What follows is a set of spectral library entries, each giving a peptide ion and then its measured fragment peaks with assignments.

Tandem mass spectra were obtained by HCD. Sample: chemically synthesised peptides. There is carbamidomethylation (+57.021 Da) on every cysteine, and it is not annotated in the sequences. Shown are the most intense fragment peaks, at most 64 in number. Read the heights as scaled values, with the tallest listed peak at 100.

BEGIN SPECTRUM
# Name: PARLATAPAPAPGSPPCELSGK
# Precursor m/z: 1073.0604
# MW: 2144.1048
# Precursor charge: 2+
# M/Z	rel_int	assignment
129.102	12	y1-H2O
147.113	9	y1
169.097	8	b2
204.134	19	y2
212.142	6
224.102	14	internal PGS-H2O
230.177	6
242.114	8	internal PGS
258.090	6	internal PC
269.551	6
290.079	7	internal CE
291.166	29	y3
308.173	11	b3-NH3
325.197	10	b3
355.142	15	internal PPC
387.133	11	internal PCE
387.265	6
404.250	14	y4
456.191	22
472.222	6
484.187	33	internal PPCE
487.495	6
500.216	7	internal PCEL
539.620	7
541.412	6
569.273	16
575.327	6
597.268	19	internal PPCEL
610.364	10	b6
646.368	7
653.406	11	a7
681.400	17	b7
684.297	12	internal PPCELS
693.326	7	y6
708.333	6
709.585	6
790.378	19	y7
821.504	35	a9
849.490	38	b9
869.416	13	y8-H2O
887.430	78	y8
989.588	84	a11
990.604	9
1017.583	51	b11
1095.456	6
1128.525	26	y11
1143.658	8	a13
1166.402	6
1171.666	14	b13
1192.855	6
1212.669	8
1228.671	8
1230.696	100	a14
1240.674	30	b14-H2O
1258.680	42	b14
1337.613	6
1344.621	6
1351.420	7
1355.706	6
1406.592	6
1637.930	6
1713.851	7
1741.845	11	b18
1982.331	6
END SPECTRUM
Confidence: near certain